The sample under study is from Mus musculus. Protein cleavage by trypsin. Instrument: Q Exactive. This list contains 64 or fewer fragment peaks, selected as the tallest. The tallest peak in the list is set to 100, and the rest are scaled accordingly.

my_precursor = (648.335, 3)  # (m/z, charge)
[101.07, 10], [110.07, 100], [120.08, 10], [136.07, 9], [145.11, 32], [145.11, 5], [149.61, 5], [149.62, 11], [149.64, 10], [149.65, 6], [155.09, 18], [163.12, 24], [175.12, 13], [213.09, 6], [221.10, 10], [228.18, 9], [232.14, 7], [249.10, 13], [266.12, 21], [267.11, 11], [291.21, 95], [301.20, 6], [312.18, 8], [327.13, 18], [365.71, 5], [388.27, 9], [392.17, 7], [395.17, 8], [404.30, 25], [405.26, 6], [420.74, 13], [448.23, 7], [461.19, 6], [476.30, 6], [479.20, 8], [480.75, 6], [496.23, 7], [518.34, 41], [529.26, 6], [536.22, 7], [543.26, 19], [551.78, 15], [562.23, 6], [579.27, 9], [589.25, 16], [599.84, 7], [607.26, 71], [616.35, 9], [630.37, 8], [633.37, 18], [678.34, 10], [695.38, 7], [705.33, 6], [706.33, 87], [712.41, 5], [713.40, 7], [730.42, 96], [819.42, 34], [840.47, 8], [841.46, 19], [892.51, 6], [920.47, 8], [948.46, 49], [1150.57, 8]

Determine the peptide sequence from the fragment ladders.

Neutral precursor mass: 1941.983 Da, from m/z 648.335 at charge 3+.

With water plus a proton (19.018) as the starting point, the y ladder from the C-terminus reads:
y1 291.21: +272.19 = K(+144.10)
y2 404.30: +113.09 = L/I
y3 518.34: +114.04 = N
y4 633.37: +115.03 = D
y5 730.42: +97.05 = P
Last y ion to MH+: 1212.57 = residues left unassigned

b ions in order from the N-terminus, measured from a proton (1.007):
b1 232.14: +231.13 = S with the terminal +144.10
b2 392.17: +160.03 = C(+57.02)
b3 479.20: +87.03 = S
b4 607.26: +128.06 = Q
b5 706.33: +99.07 = V
b6 819.42: +113.09 = L/I
b7 948.46: +129.04 = E

The complement of y 730.42 lies 265.12 from b 948.46: a gap, perhaps H + Q

Combined: [iTRAQ4plex]-SC[Carbamidomethyl]SQVLE(265.12 Da)PDNLK[iTRAQ4plex]. These steps give only the mass of each gap. Read L as L or I.

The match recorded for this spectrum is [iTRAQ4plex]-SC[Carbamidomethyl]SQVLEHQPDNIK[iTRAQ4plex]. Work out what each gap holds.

The gap of 265.12 is HQ, calculated 265.117.
Total: 1941.982 Da calculated, 1941.983 Da from the precursor.

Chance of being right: 99%
Ion assignments:
110.07 → imm. H
730.42 → y5
291.21 → y1
706.33 → b5
607.26 → b4
948.46 → b7
518.34 → y3
819.42 → b6
145.11 → tag ion
404.30 → y2
266.12 → internal HQ
841.46 → y6-NH3
543.26 → b8²⁺
327.13 → internal PDN
633.37 → y4
589.25 → b4-H2O
420.74 → y6-H2O²⁺
249.10 → internal EH-H2O
267.11 → internal EH
678.34 → a5
101.07 → imm. Q
579.27 → a4
479.20 → b3
395.17 → internal EHQ
840.47 → y6-H2O
920.47 → a7
392.17 → b2
713.40 → y5-NH3
232.14 → b1
461.19 → b3-H2O
213.09 → internal PD
712.41 → y5-H2O
365.71 → y5²⁺